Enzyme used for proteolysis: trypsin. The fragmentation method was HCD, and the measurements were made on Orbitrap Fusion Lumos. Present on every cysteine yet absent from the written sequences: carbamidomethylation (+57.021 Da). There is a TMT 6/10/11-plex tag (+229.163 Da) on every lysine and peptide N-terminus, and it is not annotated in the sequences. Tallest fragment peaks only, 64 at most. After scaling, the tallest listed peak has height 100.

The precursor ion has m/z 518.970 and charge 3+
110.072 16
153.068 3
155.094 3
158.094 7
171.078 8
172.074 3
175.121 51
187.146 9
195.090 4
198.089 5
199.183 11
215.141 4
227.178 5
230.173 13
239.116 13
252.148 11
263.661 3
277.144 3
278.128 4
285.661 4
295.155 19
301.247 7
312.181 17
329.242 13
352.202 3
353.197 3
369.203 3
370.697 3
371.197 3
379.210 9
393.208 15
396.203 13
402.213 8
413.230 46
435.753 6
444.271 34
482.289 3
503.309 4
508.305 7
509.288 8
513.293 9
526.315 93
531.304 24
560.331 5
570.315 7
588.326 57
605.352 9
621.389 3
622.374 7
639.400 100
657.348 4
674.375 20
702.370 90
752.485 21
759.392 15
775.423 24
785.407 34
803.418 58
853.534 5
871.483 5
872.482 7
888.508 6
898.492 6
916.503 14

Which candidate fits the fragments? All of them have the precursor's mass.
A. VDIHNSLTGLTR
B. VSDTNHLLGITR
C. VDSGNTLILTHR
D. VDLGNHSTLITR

VDSGNTLILTHR, candidate C.

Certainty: 99%
Interpreted peaks: {"H immonium": 110.072, "y1-NH3": 158.094, "int. GN": 172.074, "y1": 175.121, "int. TL-CO": 187.146, "int. LI-CO": 199.183, "int. TL": 215.141, "int. LI": 227.178, "cleaved tag": 230.173, "int. TH": 239.116, "y4++": 263.661, "y2-NH3": 295.155, "a1": 301.247, "y2": 312.181, "b1": 329.242, "int. LTH": 352.202, "y3-NH3": 396.203, "y3": 413.230, "b2": 444.271, "a3": 503.309, "y4-H2O": 508.305, "y4-NH3": 509.288, "prec-NH3+++": 513.293, "y4": 526.315, "b3": 531.304, "a4": 560.331, "b4-H2O": 570.315, "b4": 588.326, "y5-H2O": 621.389, "y5-NH3": 622.374, "y5": 639.400, "a5": 674.375, "b5": 702.370, "y6": 752.485, "a6": 775.423, "b6-H2O": 785.407, "b6": 803.418, "y7": 853.534, "a7": 888.508, "b7-H2O": 898.492, "b7": 916.503}